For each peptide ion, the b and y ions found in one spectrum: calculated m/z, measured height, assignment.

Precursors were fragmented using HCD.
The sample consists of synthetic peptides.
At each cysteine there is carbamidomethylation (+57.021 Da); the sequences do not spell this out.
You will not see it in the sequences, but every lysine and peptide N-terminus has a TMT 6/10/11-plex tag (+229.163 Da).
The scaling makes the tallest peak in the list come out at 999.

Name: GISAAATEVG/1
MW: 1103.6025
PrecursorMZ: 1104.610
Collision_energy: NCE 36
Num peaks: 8
287.192 490 b1
400.276 529 b2
487.308 789 b3
558.345 999 b4
629.382 989 b5
700.419 699 b6
801.467 380 b7
930.509 400 b8

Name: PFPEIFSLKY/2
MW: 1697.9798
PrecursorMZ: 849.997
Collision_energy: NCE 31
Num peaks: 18
327.223 30 b1
474.291 899 b2
539.339 230 y2
571.344 20 b3
613.355 20 y8^2+
652.423 120 y3
700.387 270 b4
739.455 250 y4
759.460 779 b9^2+
813.471 210 b5
886.524 350 y5
960.539 150 b6
999.608 190 y6
1047.571 110 b7
1128.650 60 y7
1160.655 110 b8
1225.703 999 y8
1372.771 130 y9

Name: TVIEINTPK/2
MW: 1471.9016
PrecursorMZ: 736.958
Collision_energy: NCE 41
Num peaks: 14
331.218 739 b1
376.276 290 y1
430.286 649 b2
473.328 999 y2
543.370 390 b3
574.376 140 y3
672.413 759 b4
688.419 150 y4
785.497 200 b5
801.503 100 y5
899.540 170 b6
930.546 70 y6
1000.588 40 b7
1043.630 20 y7

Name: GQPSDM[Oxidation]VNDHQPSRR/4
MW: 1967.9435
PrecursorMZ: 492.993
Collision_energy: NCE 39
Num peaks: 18
175.119 170 y1
258.156 30 y4^2+
287.192 160 b1
322.185 30 y5^2+
390.715 749 y6^2+
415.250 999 b2
448.228 60 y7^2+
505.250 270 y8^2+
515.305 120 y4
554.784 190 y9^2+
599.335 40 b4
628.302 40 y10^2+
643.363 20 y5
685.815 50 y11^2+
714.362 150 b5
729.331 30 y12^2+
780.422 20 y6
861.397 20 b6

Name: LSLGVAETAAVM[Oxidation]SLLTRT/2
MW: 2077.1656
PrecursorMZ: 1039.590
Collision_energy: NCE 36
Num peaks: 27
276.167 130 y2
343.254 999 b1
377.214 80 y3
430.286 959 b2
490.298 100 y4
543.370 619 b3
600.392 899 b4
603.382 170 y5
690.414 180 y6
699.460 829 b5
770.497 470 b6
837.450 50 y7
899.540 549 b7
980.061 100 b17^2+
1000.588 300 b8
1071.625 350 b9
1078.593 60 y10
1142.662 559 b10
1179.640 130 y11
1241.730 290 b11
1308.683 90 y12
1379.720 180 y13
1388.766 30 b12
1478.788 50 y14
1535.810 130 y15
1648.894 40 y16
1735.926 70 y17

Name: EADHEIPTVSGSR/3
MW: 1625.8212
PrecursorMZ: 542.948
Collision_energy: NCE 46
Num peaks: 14
175.119 70 y1
319.172 40 y3
341.672 230 b4^2+
359.213 70 b1
406.204 110 y4
430.250 60 b2
505.273 70 y5
545.277 999 b3
606.321 90 y6
682.336 110 b4
683.346 30 b11^2+
703.373 220 y7
811.378 30 b5
816.457 20 y8

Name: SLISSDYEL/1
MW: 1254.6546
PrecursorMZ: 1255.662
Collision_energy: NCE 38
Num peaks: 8
317.202 749 b1
430.286 999 b2
543.370 440 b3
630.402 180 b4
717.434 60 b5
832.461 480 b6
995.525 50 b7
1124.567 60 b8

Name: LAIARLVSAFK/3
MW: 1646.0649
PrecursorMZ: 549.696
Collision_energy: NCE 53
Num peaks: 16
262.176 10 y2^2+
343.254 639 b1
376.276 440 y1
377.760 170 b5^2+
414.291 999 b2
434.303 10 b6^2+
523.344 210 y2
527.375 599 b3
562.871 10 b9^2+
594.381 90 y3
598.413 220 b4
681.413 170 y4
754.514 20 b5
780.482 60 y5
867.598 10 b6
893.566 30 y6